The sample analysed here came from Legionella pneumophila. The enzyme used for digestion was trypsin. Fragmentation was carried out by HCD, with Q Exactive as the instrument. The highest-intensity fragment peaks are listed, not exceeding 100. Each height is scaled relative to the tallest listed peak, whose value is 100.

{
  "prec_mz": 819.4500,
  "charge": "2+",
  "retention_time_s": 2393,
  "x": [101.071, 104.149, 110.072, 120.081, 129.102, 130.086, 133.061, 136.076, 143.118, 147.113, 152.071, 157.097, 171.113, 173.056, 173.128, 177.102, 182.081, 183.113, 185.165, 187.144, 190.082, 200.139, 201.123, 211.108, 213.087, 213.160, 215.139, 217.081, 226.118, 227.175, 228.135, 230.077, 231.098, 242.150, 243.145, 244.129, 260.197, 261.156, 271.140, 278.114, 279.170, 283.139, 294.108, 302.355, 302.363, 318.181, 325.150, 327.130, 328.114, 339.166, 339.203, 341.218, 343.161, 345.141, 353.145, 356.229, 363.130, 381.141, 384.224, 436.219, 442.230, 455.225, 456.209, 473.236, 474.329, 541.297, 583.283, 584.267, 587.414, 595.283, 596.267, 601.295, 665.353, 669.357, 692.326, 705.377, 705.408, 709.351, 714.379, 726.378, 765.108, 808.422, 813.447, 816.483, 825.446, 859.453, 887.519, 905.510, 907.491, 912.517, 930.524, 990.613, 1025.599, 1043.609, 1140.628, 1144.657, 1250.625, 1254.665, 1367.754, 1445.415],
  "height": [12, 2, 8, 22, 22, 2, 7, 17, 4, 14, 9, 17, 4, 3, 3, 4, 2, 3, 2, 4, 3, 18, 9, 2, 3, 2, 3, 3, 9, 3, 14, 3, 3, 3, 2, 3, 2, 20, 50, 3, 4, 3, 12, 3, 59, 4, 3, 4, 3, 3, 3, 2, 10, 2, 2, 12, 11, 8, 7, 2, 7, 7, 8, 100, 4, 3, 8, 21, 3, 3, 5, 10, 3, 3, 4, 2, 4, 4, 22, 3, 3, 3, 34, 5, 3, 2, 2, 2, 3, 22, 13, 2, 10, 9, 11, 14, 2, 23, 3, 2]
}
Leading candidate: GVNINDLVVLQPDNK (confidence 99%)
Modifications: none
Elemental formula: C71H120N20O24
Monoisotopic mass: 1636.8784 Da
Precursor error: +4.3 ppm
Matched intensity: 63%
Protein match: Efflux RND transporter periplasmic adaptor subunit (JBK99_10345, A0AAN5Q124)
Location: 308-322
Protein's organism: Legionella pneumophila
Observed mass: 1636.885 Da
Ions assigned: 101.071 is immonium Q, 129.102 is a2, 130.086 is y1-NH3, 147.113 is y1, 157.097 is b2, 185.165 is int(LV-CO), 200.139 is int(NI-CO), 213.087 is int(PD), 213.160 is int(LV), 226.118 is int(QP), 228.135 is int(NI), 230.077 is int(ND), 242.150 is int(LQ), 243.145 is a3, 244.129 is y2-NH3, 261.156 is y2, 271.140 is b3, 327.130 is int(PDN), 339.203 is int(LQP), 341.218 is int(VLQ), 343.161 is int(IND), 356.229 is a4, 384.224 is b4, 442.230 is int(NDLV), 455.225 is y4-H2O, 456.209 is y4-NH3, 473.236 is y4, 583.283 is y5-H2O, 584.267 is y5-NH3, 595.283 is b6-H2O, 596.267 is b6-NH3, 601.295 is y5, 709.351 is b7-NH3, 714.379 is y6, 726.378 is b7, 808.422 is b8-NH3, 813.447 is y7, 825.446 is b8, 907.491 is b9-NH3, 912.517 is y8, 1025.599 is y9, 1140.628 is y10, 1254.665 is y11, 1367.754 is y12